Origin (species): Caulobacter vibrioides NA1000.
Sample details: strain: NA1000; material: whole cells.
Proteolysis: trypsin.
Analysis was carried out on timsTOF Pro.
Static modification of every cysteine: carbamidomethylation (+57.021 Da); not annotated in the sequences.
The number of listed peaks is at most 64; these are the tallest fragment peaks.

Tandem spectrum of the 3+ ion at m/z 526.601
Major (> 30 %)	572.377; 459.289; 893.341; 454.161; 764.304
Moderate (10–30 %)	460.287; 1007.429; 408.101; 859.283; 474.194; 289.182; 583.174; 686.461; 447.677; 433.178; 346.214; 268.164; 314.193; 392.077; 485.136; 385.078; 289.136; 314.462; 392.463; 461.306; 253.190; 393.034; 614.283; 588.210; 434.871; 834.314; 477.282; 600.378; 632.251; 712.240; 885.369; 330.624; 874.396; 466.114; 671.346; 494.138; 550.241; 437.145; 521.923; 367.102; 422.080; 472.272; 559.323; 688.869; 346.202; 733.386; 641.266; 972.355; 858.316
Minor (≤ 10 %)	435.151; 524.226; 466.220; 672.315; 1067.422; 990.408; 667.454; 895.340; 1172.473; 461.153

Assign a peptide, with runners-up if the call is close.
NSDHYFELLLGAAK (0.99)

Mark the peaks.
289.182 -> y3, 346.214 -> y4, 459.289 -> y5, 572.377 -> y6, 688.869 -> y12²⁺, 454.161 -> b4, 764.304 -> b6, 893.341 -> b7, 437.145 -> b4-NH3, 672.315 -> b12-NH3²⁺

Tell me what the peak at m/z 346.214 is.
m/z 346.214 is assigned as y4, that is, the last 4 residues (GAAK), charge 1+.

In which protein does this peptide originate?
3-methylmercaptopropionyl-CoA ligase (CCNA_01017, A0A0H3C6Y6), residues 70 to 83.